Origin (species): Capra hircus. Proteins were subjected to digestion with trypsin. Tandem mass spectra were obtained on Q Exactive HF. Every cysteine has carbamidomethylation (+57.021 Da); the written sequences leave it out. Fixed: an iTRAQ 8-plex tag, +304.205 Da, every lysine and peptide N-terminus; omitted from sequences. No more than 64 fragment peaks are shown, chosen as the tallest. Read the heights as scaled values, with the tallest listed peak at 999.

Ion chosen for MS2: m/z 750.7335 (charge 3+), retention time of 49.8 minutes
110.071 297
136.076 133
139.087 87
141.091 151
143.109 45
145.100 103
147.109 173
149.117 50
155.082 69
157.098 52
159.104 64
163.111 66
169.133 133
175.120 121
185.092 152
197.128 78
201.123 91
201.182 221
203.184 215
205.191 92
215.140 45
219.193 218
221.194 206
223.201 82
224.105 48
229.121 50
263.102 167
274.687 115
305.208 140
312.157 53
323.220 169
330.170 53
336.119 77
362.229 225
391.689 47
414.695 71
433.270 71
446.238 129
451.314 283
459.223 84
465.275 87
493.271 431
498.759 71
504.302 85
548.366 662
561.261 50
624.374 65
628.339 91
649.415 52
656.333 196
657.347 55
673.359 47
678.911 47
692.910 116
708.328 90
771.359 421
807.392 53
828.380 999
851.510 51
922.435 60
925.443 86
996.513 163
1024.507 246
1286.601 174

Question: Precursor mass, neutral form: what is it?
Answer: Evaluating 3 × (m/z − 1.00728) gives 2249.179 Da.

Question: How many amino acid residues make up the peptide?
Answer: It contains 15 residues.

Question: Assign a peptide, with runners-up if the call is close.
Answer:
  GMYDGPVFDLTTTPK: 99%

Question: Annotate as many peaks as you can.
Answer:
mz,ion
451.314,y1
548.366,y2
274.687,y2++
649.415,y3
851.510,y5
362.229,b1
493.271,b2
656.333,b3
771.359,b4
828.380,b5
925.443,b6
1024.507,b7
1286.601,b9
465.275,a2
628.339,a3
996.513,a7
155.082,GP internal
169.133,PV-CO internal
197.128,PV internal
263.102,FD internal
336.119,YDG internal
459.223,PVFD internal
136.076,immonium Y
305.208,intact tag

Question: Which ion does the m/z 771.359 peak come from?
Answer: That's b4 at m/z 771.359, in other words the first 4 residues (GMYD), charge 1+.